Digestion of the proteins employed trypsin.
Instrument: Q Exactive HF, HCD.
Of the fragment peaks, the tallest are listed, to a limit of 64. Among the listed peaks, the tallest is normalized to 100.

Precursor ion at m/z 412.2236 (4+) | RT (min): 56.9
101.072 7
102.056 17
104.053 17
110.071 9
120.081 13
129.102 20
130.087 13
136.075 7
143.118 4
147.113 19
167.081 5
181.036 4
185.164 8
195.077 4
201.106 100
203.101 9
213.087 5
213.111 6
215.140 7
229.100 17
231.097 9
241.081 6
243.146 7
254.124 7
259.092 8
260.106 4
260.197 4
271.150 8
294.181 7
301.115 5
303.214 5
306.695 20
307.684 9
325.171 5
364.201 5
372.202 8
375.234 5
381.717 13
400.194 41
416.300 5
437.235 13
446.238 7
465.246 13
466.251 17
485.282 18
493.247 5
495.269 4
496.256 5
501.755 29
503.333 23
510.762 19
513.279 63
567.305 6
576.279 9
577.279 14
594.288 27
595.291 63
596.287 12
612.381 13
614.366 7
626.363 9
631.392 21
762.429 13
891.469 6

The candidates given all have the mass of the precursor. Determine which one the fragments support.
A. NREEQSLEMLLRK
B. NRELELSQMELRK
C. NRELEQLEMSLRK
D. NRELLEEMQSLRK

Answer: D

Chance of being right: 99%
Fragment matches: 147.113 = y(1), 303.214 = y(2), 416.300 = y(3), 503.333 = y(4), 631.392 = y(5), 762.429 = y(6), 381.717 = y(6)^2, 891.469 = y(7), 446.238 = y(7)^2, 510.762 = y(8)^2, 567.305 = y(9)^2, 271.150 = b(2), 400.194 = b(3), 513.279 = b(4), 626.363 = b(5), 129.102 = y(1)-H2O, 130.087 = y(1)-NH3, 614.366 = y(5)-NH3, 307.684 = y(5)-NH3^2, 437.235 = y(7)-H2O^2, 501.755 = y(8)-H2O^2, 254.124 = b(2)-NH3, 495.269 = b(4)-H2O, 496.256 = b(4)-NH3, 372.202 = a(3), 485.282 = a(4), 231.097 = internal EE-CO, 241.081 = internal EE-H2O, 259.092 = internal EE, 260.106 = internal MQ, 101.072 = Q immonium, 102.056 = E immonium, 104.053 = M immonium